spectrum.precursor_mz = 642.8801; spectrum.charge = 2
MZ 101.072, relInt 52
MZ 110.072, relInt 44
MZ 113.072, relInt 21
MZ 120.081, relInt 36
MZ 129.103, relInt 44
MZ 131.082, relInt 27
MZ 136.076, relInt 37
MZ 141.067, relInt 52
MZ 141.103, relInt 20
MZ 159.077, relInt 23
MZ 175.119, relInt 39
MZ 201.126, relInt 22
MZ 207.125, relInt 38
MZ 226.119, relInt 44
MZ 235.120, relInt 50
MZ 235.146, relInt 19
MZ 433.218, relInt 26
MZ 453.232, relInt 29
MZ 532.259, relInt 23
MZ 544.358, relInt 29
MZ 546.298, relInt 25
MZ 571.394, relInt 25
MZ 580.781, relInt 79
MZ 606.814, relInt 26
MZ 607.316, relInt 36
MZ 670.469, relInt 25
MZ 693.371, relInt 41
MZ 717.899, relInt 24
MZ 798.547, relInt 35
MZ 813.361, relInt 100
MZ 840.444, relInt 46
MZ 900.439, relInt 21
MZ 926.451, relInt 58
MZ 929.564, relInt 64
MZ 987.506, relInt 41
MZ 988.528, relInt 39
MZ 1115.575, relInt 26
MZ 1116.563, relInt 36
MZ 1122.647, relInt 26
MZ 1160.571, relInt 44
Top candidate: ANGLMQVIIAVR
Confidence in the match: strong, 90%
Close rivals: none close
Mods: none; Molecular formula: C56H101N17O15S; Calculated monoisotopic mass: 1283.7384 Da; Explained intensity: 14%; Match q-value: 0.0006; Protein: Pyridoxal 5'-phosphate synthase (DEACI_1731, A0A8S0WQF2); Position in protein: 61-72; Observed mass: 1283.746 Da; Residues the ladder does not order: A1-L4, M5-Q6, I8-V11
Peak identities: imm. Q at 101.072 | y1 at 175.119 | y5 at 571.394 | y6 at 670.469 | y8 at 929.564

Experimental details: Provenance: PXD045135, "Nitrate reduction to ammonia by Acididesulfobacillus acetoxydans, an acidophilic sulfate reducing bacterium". The origin of the sample is Acididesulfobacillus acetoxydans. Recorded for this sample: strain: DSM 29876; material: cells; medium: anoxic basal medium with glycerol and yeast extract; time: mid-exponential phase; treatment: nitrate as electron acceptor (20 mM nitrate). Cleavage enzyme: trypsin. Precursors were fragmented using HCD; instrument: Orbitrap Exploris 480.